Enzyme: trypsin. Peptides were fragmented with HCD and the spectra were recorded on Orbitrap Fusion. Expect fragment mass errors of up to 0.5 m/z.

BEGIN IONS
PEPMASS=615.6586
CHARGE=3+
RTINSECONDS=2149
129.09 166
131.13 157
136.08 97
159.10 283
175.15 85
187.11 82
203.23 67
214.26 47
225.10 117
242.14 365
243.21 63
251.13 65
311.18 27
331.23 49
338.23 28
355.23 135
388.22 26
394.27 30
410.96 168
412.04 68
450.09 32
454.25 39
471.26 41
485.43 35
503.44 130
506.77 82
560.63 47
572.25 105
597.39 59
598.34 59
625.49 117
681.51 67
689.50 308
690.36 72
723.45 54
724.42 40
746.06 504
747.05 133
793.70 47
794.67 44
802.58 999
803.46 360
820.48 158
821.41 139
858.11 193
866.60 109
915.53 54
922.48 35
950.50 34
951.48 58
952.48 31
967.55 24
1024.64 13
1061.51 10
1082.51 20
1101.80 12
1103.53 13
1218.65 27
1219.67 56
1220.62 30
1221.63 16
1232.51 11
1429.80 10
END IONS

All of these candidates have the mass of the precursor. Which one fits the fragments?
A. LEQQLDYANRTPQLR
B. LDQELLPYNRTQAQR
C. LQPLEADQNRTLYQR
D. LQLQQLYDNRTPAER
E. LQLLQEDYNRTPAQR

Answer: E
b and y ions matched to peaks: 4 for A, 2 for B, 7 for C, 8 for D and 12 for E.

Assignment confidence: high, 99%
Annotated peaks: 136.08: Y immonium, 175.15: y(1), 214.26: a(2), 225.10: b(2)-NH3, 242.14: b(2), 338.23: b(3)-NH3, 355.23: b(3), 471.26: y(4), 503.44: y(8)++, 560.63: y(9)++, 572.25: y(5), 625.49: y(10)++, 689.50: y(11)++, 746.06: y(12)++, 802.58: y(13)++, 866.60: y(14)++